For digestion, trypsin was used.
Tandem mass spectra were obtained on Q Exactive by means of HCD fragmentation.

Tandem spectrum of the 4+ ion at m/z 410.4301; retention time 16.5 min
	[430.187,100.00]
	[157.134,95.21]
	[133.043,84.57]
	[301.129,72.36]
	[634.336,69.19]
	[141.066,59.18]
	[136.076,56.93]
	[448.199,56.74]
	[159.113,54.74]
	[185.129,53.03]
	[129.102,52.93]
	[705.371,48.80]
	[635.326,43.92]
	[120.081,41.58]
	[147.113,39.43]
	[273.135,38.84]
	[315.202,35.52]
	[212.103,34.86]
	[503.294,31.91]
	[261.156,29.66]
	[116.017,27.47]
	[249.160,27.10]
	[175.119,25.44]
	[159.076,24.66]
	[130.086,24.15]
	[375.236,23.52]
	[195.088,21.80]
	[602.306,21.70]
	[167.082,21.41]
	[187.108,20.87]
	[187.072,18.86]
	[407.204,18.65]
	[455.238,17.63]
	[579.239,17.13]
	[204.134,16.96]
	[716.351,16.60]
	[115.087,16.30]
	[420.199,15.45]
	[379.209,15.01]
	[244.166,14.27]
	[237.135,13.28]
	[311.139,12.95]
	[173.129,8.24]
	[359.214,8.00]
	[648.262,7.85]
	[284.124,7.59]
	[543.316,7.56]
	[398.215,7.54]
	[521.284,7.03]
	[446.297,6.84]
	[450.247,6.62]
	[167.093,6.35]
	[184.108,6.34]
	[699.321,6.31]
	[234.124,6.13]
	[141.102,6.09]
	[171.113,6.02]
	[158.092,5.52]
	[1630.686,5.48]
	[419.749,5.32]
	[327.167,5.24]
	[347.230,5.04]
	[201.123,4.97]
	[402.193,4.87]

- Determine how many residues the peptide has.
  A total of 14 residues.

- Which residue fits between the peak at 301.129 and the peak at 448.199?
  Peak-to-peak difference 147.070; matches phenylalanine (F), residue mass 147.068.

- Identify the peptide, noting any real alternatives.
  {"HYFMSC(cam)PNFGHGGK": "secure"}

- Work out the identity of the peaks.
  430.187,b3-H2O
133.043,immonium C(cam)
301.129,b2
136.076,immonium Y
448.199,b3
129.102,y1-H2O
120.081,immonium F
147.113,y1
273.135,a2
261.156,y3
130.086,y1-NH3
602.306,y6
187.108,y2-NH3
407.204,y8++
455.238,y5
579.239,b4
204.134,y2
716.351,y7
420.199,a3
648.262,b5-H2O
398.215,y4
699.321,y7-NH3

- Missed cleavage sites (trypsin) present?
  No site was missed.

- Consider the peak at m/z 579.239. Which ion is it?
  Assignment for m/z 579.239: b4, i.e. the first 4 residues (HYFM), charge 1+.

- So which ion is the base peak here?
  Peak at m/z 430.187, assigned b3-H2O: the first 3 residues (HYF), charge 1+ after loss of water.

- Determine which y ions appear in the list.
  y1, y2, y3, y4, y5, y6, y7 and y8.